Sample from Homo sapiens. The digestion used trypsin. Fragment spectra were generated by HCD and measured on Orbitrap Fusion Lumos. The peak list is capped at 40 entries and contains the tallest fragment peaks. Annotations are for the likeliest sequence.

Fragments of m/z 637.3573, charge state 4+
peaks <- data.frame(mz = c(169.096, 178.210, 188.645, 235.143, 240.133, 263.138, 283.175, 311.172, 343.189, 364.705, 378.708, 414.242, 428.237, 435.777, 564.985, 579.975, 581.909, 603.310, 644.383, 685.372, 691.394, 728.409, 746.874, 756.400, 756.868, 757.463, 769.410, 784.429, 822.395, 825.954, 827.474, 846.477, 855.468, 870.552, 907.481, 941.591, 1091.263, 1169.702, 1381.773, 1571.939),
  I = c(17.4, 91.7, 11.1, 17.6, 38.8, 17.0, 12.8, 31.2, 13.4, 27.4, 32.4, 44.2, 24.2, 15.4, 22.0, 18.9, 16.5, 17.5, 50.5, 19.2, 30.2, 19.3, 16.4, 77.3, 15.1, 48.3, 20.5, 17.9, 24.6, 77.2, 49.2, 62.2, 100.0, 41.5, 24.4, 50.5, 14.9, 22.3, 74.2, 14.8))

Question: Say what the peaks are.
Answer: y4 644.383; y5 +L 757.463; y6 +L 870.552; y6^2+ 435.777; y7 +A 941.591; y9 +DL 1169.702; y11 +PD 1381.773; y11^2+ 691.394; y15^2+ 846.477; b3 +KRE 414.242; b6 +EAA 685.372; b6^2+ 343.189; b7 +A 756.400; b7^2+ 378.708; b8 +V 855.468; b8^2+ 428.237; b15^2+ 746.874; b4-H2O^2+ 263.138; a7 728.409; a8 827.474; int PA 169.096; int PAA 240.133; int PAAA 311.172

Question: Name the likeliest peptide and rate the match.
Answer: KREEAAAVPAAAPDDLALLK(+114.04)NLR
Chance of being right: 99%